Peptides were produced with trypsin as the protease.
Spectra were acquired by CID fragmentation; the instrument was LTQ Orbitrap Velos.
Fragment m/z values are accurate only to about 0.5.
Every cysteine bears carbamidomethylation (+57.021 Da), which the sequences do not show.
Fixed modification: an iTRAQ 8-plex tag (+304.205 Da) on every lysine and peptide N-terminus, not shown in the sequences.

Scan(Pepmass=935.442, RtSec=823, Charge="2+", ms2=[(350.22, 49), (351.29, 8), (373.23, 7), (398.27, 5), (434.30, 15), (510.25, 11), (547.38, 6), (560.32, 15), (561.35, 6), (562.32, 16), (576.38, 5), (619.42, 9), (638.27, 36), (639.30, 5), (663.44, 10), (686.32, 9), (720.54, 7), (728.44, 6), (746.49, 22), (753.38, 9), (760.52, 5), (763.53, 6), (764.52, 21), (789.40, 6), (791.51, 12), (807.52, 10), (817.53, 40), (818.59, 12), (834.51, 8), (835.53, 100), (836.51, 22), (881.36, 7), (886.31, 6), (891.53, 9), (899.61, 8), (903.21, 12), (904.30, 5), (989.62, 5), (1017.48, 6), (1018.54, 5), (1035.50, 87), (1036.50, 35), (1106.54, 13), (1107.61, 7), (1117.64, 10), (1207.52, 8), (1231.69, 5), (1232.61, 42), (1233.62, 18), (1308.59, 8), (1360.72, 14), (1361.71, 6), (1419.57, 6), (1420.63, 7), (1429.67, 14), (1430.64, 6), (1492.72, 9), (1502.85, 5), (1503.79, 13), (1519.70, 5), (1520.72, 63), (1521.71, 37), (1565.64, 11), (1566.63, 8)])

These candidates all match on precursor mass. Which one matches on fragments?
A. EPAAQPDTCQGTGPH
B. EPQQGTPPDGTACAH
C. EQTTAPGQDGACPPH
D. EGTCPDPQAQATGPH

C fits best. Matched b and y ions by option: 1 for A, 1 for B, 19 for C and 2 for D.

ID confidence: highly likely, 90%
Peaks accounted for:
* 350.22 = y3+
* 351.29 = y3+ iso1
* 434.30 = b1+
* 510.25 = y4+
* 562.32 = b2+
* 638.27 = y6+
* 639.30 = y6+ iso1
* 663.44 = b3+
* 746.49 = b4-H2O+
* 753.38 = y7+
* 764.52 = b4+
* 807.52 = a5+
* 817.53 = b5-H2O+
* 818.59 = b5-H2O+ iso1
* 835.53 = b5+
* 836.51 = b5+ iso1
* 881.36 = y8+
* 989.62 = b7+
* 1017.48 = y10-H2O+
* 1035.50 = y10+
* 1036.50 = y10+ iso1
* 1106.54 = y11+
* 1107.61 = y11+ iso1
* 1117.64 = b8+
* 1207.52 = y12+
* 1232.61 = b9+
* 1233.62 = b9+ iso1
* 1308.59 = y13+
* 1360.72 = b11+
* 1361.71 = b11+ iso1
* 1419.57 = y14-NH3+
* 1420.63 = y14-NH3+ iso1
* 1492.72 = a12+
* 1502.85 = b12-H2O+
* 1503.79 = b12-NH3+
* 1520.72 = b12+
* 1521.71 = b12+ iso1